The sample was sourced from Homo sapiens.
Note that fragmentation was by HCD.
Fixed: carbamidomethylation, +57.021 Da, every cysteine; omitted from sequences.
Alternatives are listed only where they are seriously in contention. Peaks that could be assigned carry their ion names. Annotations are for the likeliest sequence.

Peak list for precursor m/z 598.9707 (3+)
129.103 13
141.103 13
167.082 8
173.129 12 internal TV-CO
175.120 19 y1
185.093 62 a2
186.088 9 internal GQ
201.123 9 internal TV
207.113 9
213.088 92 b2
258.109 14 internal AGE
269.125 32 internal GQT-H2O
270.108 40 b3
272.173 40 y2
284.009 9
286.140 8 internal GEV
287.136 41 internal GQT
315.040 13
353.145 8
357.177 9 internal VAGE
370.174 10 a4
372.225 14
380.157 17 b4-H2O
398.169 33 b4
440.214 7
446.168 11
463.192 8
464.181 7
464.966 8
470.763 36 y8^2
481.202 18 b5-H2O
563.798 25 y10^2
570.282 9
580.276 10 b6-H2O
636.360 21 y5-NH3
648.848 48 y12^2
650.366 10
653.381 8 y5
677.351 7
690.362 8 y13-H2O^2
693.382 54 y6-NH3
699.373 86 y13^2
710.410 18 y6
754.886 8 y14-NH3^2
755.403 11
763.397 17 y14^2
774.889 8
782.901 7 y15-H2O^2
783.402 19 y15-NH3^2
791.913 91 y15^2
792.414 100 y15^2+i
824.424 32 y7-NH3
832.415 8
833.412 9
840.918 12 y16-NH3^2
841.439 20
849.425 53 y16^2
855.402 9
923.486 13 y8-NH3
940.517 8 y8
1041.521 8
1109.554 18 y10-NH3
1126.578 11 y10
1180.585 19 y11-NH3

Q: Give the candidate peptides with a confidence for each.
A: PDGQTVAGEVMGPQRPR (0.99)

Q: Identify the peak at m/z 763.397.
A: m/z 763.397 corresponds to y14^2, i.e. the last 14 residues (QTVAGEVMGPQRPR), charge 2+.

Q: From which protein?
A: WD repeat-containing protein 44 (WDR44, Q5JSH3), residues 325 to 341.